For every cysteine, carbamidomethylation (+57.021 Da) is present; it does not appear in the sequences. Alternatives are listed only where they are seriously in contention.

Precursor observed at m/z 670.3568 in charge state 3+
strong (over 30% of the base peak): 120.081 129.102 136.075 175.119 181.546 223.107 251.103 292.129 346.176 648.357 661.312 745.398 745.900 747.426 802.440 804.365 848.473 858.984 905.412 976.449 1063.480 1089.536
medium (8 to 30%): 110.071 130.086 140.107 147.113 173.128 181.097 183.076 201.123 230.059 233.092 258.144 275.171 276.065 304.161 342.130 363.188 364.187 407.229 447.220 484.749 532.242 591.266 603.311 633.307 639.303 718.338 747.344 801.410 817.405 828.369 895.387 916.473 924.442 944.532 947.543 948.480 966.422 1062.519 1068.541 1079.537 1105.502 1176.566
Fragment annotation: y1 +K (147.113), y3 +TD (363.188), y5 +TK(+56.03) (648.357), y6 +V (747.426), y7 +T (848.473), y8 +V (947.543), b7 (603.311), b9 +PT (801.410), b10 +F (948.480), b11 +N (1062.519), y1-H2O (129.102), y1-NH3 (130.086), imm(F) (120.081)
Putative peptide: TKSTGGAPTFNVTVTK(+56.03)TDK (prob. 0.90)
Molecular formula: C87H145N23O31
Monoisotopic mass: 2008.0477 Da
Precursor mass error: +0.4 ppm
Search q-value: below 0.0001
Protein's organism: Homo sapiens
Observed mass: 2008.049 Da
Order taken from the database: T1-A7, P8-T9, T15-K16, T17-D18

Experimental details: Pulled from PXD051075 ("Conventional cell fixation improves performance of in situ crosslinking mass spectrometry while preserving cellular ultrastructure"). The study covers Escherichia coli and Homo sapiens. Experimental condition: strain: A549; material: cells; treatment: no fixation; dose: 1 mM labeling reagent; time: 30 min labeling; medium: Ham's F-12K with 10% FBS. The digest was prepared with trypsin. MS/MS on Orbitrap Eclipse, fragmentation by HCD.